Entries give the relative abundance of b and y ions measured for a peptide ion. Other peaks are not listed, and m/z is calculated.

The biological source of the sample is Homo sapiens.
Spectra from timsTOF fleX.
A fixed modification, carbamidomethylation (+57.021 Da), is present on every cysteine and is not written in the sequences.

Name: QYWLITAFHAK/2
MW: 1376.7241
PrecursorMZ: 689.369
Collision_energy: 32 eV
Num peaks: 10
292.129 84 b2
355.209 26 y3
478.208 65 b3
502.277 52 y4
591.293 28 b4
674.362 67 y6
704.377 51 b5
787.446 80 y7
900.530 41 y8
1086.609 100 y9

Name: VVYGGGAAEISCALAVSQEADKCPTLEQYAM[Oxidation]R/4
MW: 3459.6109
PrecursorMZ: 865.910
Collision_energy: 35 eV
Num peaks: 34
362.207 72 b3
393.191 100 y3
407.182 64 y6++
533.272 60 b6
556.255 88 y4
562.774 86 y9++
604.309 81 b7
675.346 58 b8
684.313 80 y5
706.837 66 y11++
764.350 30 y12++
799.869 67 y13++
804.389 47 b9
813.356 53 y6
864.390 70 y14++
917.473 59 b10
926.440 72 y7
928.419 83 y15++
971.935 66 y16++
1004.505 40 b11
1021.470 35 y17++
1027.488 48 y8
1056.988 61 y18++
1089.031 38 b22++
1113.530 80 y19++
1124.541 22 y9
1149.049 52 y20++
1169.046 70 b23++
1229.064 65 y21++
1235.573 40 b13
1272.580 62 y22++
1324.638 12 b26++
1348.657 58 b14
1412.666 39 y11

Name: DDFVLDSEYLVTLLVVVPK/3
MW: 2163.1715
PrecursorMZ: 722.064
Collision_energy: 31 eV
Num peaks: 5
654.455 35 y6
844.498 13 y15++
868.587 69 y8
1084.447 100 b9
1243.802 63 y11

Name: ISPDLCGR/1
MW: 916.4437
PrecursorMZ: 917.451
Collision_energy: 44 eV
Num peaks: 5
505.255 89 y4
526.287 46 b5
620.282 100 y5
686.318 74 b6
804.367 14 y7

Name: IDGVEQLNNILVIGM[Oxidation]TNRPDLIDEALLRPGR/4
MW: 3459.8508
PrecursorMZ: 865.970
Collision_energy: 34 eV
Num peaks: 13
286.140 100 b3
385.208 99 b4
485.294 58 y4
514.251 50 b5
626.872 82 y11++
642.309 92 b6
755.393 56 b7
869.436 14 b8
1020.536 79 y18++
1026.569 57 y9
1183.155 58 y21++
1209.647 33 b11
1239.697 56 y22++

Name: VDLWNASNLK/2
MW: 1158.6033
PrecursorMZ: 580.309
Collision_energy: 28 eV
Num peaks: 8
461.272 52 y4
514.266 100 b4
532.309 20 y5
628.309 63 b5
646.352 51 y6
832.431 72 y7
945.515 12 y8
1060.542 23 y9

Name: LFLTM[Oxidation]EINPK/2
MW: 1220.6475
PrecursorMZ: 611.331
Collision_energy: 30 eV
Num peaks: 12
261.160 60 b2
358.208 25 y3
471.293 29 y4
475.292 8 b4
600.335 45 y5
747.371 34 y6
751.370 32 b6
848.418 100 y7
864.454 41 b7
961.502 70 y8
978.496 48 b8
1108.571 25 y9

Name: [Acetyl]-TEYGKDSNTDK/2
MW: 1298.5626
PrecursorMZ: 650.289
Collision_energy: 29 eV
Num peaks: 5
477.230 53 y4
679.289 100 y6
823.347 85 b7
1027.469 67 y9
1156.512 24 y10

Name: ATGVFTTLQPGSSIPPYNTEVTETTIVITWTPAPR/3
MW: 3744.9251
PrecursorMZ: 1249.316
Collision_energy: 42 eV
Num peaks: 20
440.262 77 y4
476.250 50 b5
541.309 54 y5
577.298 10 b6
577.340 63 y10++
727.389 80 y6
791.430 63 b8
828.436 52 y7
919.488 100 b9
941.520 38 y8
1040.589 62 y9
1145.092 40 y20++
1153.673 22 y10
1160.595 47 b12
1193.618 62 y21++
1250.160 43 y22++
1254.720 17 y11
1360.711 33 b14
1414.229 40 y26++
1484.811 17 y13

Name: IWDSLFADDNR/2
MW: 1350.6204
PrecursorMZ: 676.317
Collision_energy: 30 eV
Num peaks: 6
502.230 90 b4
590.253 14 y5
850.405 67 y7
937.437 70 y8
1052.464 56 y9
1177.516 100 b10

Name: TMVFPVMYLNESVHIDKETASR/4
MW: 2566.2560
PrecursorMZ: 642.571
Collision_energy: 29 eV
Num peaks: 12
621.826 76 y11++
686.347 99 y12++
743.368 78 y13++
806.394 68 b7
806.400 82 y7
946.962 99 y16++
969.457 12 b8
996.496 59 y17++
1045.023 11 y18++
1056.543 18 y9
1118.045 10 b19++
1118.557 100 y19++